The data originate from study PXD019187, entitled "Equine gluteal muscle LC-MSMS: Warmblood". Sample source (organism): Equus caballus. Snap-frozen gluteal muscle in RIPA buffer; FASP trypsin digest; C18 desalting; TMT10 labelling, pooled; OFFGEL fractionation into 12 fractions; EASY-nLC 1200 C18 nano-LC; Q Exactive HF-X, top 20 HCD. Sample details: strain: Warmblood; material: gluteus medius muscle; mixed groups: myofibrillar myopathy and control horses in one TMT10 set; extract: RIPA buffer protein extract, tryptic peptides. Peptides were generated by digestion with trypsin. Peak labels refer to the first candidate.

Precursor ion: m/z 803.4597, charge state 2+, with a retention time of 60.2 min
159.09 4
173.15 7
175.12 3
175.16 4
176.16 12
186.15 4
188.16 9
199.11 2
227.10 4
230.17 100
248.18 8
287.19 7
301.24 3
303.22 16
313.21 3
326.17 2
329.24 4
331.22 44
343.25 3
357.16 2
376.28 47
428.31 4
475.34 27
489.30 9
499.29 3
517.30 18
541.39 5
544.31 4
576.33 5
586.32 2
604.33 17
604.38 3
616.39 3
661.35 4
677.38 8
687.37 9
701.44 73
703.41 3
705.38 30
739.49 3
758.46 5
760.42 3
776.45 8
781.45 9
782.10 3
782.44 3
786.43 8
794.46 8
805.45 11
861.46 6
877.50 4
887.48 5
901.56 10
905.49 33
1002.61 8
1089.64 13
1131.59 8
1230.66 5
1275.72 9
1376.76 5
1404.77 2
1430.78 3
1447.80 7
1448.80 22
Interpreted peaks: 230.17 [whole tag], 701.44 [y4], 376.28 [y1], 331.22 [b1], 905.49 [b6], 705.38 [b4], 475.34 [y2], 517.30 [b2], 604.33 [b3], 303.22 [a1], 1089.64 [y8], 901.56 [y6], 489.30 [a2], 687.37 [b4-H2O], 1275.72 [y9], 1131.59 [b8], 1002.61 [y7], 794.46 [prec-H2O++], 677.38 [a4], 786.43 [b5-H2O], 1230.66 [b9], 887.48 [b6-H2O], 576.33 [a3], 227.10 [internal PE], 877.50 [a6], 159.09 [imm(W)], 604.38 [y3], 499.29 [b2-H2O], 326.17 [internal PEV], 586.32 [b3-H2O], 199.11 [internal TP]
Leading candidate: [TMT6plex]-TWSTVTPEVK[TMT6plex] (almost certain, 99%)
Chemical formula: C68[13C]8H122N14[15N]2O21; Precursor mass error: -8.2 ppm; Matched intensity: 75%; Protein's organism: Equus caballus; Observed mass: 1604.905 Da; Order not shown by the fragments: V5-T6